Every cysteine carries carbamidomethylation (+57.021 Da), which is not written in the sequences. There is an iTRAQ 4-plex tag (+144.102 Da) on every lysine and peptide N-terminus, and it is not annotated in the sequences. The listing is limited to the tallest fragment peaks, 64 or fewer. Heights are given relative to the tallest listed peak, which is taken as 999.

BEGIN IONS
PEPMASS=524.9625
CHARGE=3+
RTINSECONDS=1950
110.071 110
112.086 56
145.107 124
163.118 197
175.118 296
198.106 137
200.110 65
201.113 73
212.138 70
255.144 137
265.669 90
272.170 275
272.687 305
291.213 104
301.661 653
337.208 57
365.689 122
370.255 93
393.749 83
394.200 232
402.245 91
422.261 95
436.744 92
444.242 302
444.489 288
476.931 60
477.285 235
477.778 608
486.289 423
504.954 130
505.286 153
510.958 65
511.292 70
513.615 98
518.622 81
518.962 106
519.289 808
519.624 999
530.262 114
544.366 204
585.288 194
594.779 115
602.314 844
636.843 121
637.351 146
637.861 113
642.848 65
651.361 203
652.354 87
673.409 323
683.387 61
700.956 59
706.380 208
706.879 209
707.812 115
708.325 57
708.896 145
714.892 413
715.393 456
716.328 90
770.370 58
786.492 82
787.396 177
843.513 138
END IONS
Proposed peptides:
  RWDQGLEKPR | firm
PTMs: only the fixed ones
Mass error: -7.6 ppm
Matched intensity: 66%
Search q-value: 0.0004
From protein: Protein flightless-1 homolog (FLII, Q13045)
Residues: 475-484
Order not fixed by the main ion series: W2-D3
What each peak is: 175.118 [y1+]; 272.170 [y2+]; 544.366 [y3+]; 272.687 [y3++]; 673.409 [y4+]; 337.208 [y4++]; 786.492 [y5+]; 393.749 [y5++]; 843.513 [y6+]; 422.261 [y6++]; 486.289 [y7++]; 636.843 [y9++]; 602.314 [b3+]; 301.661 [b3++]; 365.689 [b4++]; 787.396 [b5+]; 394.200 [b5++]; 651.361 [b8++]; 255.144 [y2-NH3+]; 477.285 [y7-H2O++]; 477.778 [y7-NH3++]; 585.288 [b3-NH3+]; 770.370 [b5-NH3+]; 642.848 [b8-NH3++]; 518.962 [p-H2O+++]; 519.289 [p-NH3+++]; 370.255 [int(KP)]; 402.245 [int(EK)]; 112.086 [imm. R-NH3]; 145.107 [whole tag]; 519.624 [p-NH3+++ M+1]; 637.351 [y9++ M+1]; 637.861 [y9++ M+2]

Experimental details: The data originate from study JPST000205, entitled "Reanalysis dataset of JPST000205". The sample was sourced from Homo sapiens. Conditions of this sample: strain: HCT116; material: cells; health: colorectal cancer; itraq mix: metastatic clone (116, 117) vs non-metastatic parent clone (114, 115). The protease here was trypsin. Spectra from LTQ Orbitrap Velos.